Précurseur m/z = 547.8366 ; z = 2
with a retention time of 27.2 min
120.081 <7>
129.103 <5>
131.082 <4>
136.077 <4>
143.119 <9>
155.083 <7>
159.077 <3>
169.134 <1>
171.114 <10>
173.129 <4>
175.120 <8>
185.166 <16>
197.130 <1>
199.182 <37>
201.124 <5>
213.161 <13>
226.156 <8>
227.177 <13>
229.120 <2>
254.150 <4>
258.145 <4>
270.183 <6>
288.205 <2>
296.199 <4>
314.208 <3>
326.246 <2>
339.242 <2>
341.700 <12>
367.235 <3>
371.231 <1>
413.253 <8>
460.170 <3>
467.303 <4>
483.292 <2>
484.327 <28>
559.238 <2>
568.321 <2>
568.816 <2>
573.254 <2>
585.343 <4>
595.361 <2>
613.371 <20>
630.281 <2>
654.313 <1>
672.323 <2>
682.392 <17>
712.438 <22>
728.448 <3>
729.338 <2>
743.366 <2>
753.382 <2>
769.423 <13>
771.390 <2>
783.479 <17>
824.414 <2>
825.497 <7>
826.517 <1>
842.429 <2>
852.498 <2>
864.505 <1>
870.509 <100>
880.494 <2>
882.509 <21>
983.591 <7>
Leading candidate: VILSPPAELR [99%]
Formula: C50H87N13O14 | Calculated monoisotopic mass: 1093.6495 Da | Precursor error: +8.3 ppm | Order taken from the database: V1-I2, P6-E8
Assigned peaks: y8 at 882.509, y6 at 682.392, a2 at 185.166, b2 at 213.161, y7 at 769.423, y6^2 at 341.700, y1 at 175.120, int(ILS-H2O) at 296.199, y5 at 585.343, int(ILS) at 314.208, b3 at 326.246, y2 at 288.205, y8-H2O at 864.505

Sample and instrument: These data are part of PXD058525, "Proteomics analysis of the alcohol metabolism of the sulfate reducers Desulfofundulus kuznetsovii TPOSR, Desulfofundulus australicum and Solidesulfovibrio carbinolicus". The sample: material: cells; genotype: wild type; treatment: electron donor: methanol; dose: 20 mM; medium: sulfate basal medium with cobalt and vitamin B12; time: mid-exponential phase. Digest: trypsin. Mass spectrometer Orbitrap Exploris 480, fragmentation HCD.